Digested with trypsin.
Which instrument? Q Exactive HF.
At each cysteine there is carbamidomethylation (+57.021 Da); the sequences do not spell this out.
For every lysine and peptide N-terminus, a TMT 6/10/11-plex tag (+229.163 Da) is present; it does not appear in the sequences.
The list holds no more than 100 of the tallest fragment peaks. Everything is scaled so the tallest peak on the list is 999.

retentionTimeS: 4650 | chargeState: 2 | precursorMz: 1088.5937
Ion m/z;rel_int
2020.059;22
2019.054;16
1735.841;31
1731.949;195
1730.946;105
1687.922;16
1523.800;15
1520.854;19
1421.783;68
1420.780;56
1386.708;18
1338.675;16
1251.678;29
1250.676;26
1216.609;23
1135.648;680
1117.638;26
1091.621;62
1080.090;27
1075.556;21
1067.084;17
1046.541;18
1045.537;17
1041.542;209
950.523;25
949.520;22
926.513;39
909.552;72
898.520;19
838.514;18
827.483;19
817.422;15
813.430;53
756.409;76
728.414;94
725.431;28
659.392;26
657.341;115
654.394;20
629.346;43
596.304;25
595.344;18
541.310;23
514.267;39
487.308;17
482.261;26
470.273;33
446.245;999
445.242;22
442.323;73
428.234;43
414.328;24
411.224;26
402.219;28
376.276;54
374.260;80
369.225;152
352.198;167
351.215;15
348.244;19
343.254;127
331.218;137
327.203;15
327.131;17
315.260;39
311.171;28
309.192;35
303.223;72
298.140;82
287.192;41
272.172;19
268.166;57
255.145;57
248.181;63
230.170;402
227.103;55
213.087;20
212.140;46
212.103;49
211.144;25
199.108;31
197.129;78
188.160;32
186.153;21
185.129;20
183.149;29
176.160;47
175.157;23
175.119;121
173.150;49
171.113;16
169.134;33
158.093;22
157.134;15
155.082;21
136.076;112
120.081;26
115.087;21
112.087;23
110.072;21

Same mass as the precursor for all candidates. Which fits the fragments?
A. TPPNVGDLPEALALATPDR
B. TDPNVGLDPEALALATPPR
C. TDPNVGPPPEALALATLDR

B, i.e. TDPNVGLDPEALALATPPR. Matched b and y ions per candidate: 2 for A, 21 for B and 8 for C.

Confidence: 0.99
Annotation:
| m/z | ion |
|---|---|
| 446.25 | b2 |
| 1135.65 | y11 |
| 230.17 | cleaved tag |
| 1041.54 | b8 |
| 1731.95 | y17 isotope |
| 352.20 | y3-NH3 |
| 369.23 | y3 |
| 331.22 | b1 |
| 175.12 | y1 |
| 657.34 | b4 |
| 1730.95 | y17 |
| 728.41 | a5 |
| 298.14 | PEA internal |
| 756.41 | b5 |
| 303.22 | a1 |
| 909.55 | y9 |
| 1421.78 | y14 isotope |
| 255.15 | y2-NH3 |
| 1420.78 | y14 |
| 227.10 | PE internal |
| 813.43 | b6 |
| 212.10 | PN internal |
| 629.35 | a4 |
| 428.23 | b2-H2O |
| 926.51 | b7 |
| 470.27 | y4 |
| 199.11 | TP internal |
| 1251.68 | y12 isotope |
| 311.17 | PNV internal |
| 725.43 | y7 |
| 1080.09 | precursor-NH3++ |
| 482.26 | PEALA internal |
| 411.22 | PEAL internal |
| 1117.64 | y11-H2O |
| 1250.68 | y12 |
| 596.30 | PNVGLD internal |
| 112.09 | imm. R-NH3 |
| 541.31 | y5 |
| 158.09 | y1-NH3 |
| 213.09 | DP internal |
| 185.13 | AL internal |
| 654.39 | y6 |
| 898.52 | a7 |
| 272.17 | y2 |
| 838.51 | y8 |
| 595.34 | PEALAL internal |
| 327.13 | DPN internal |
| 1338.68 | b11 |
| 171.11 | GL internal |
| 157.13 | AL-CO internal |
| 351.22 | y3-H2O |